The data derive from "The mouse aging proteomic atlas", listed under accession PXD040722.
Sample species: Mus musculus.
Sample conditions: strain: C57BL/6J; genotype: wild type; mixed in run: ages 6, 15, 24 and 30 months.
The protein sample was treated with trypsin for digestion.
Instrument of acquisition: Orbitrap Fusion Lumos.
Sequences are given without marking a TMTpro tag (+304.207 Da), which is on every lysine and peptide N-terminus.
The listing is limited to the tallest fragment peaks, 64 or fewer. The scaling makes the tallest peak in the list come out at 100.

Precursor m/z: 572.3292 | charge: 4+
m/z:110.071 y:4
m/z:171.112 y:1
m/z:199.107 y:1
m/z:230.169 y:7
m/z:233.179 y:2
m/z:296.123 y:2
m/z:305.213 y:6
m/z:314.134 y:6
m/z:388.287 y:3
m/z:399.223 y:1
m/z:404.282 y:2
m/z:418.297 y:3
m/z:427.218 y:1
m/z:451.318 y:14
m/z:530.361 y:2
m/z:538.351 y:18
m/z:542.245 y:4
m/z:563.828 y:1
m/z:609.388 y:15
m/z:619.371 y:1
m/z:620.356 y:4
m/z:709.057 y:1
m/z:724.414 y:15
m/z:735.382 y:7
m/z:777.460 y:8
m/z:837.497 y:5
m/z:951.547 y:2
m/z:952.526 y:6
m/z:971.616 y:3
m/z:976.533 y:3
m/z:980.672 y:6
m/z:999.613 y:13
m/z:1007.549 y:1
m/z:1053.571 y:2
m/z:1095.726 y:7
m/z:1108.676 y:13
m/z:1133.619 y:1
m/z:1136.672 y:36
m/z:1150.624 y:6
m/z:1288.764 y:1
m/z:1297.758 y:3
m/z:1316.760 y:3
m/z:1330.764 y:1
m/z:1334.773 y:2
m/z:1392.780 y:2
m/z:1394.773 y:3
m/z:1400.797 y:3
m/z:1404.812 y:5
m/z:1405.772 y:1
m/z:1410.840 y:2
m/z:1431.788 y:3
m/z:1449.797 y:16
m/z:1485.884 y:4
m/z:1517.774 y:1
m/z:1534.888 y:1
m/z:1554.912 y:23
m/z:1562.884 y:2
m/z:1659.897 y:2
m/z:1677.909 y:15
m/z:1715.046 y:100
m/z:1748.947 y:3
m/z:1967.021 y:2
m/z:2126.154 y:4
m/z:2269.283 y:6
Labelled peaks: 110.071 is imm(H), 171.112 is int(PT-CO), 199.107 is int(PT), 296.123 is int(PTD-H2O), 305.213 is intact tag, 314.134 is int(PTD), 404.282 is b1, 427.218 is int(PTDL), 451.318 is y1, 538.351 is y2, 542.245 is int(PTDLD), 609.388 is y3, 724.414 is y4, 837.497 is y5, 952.526 is y6, 971.616 is a3, 999.613 is b3, 1053.571 is y7, 1108.676 is a4, 1136.672 is b4, 1150.624 is y8, 1316.760 is b6-H2O, 1334.773 is b6, 1431.788 is b7-H2O, 1449.797 is b7, 1534.888 is a8, 1562.884 is b8, 1659.897 is b9-H2O, 1677.909 is b9, 1748.947 is b10
Likeliest peptide: VM[Dioxidation]KHPTDLDASK
Estimated probability: 90%
Modified residues: dioxidation on M2
Elemental formula: C81[13C]21H171N19[15N]6O30S
Error: +0.3 ppm
Bond coverage: 10 of 11
Measured neutral mass: 2285.288 Da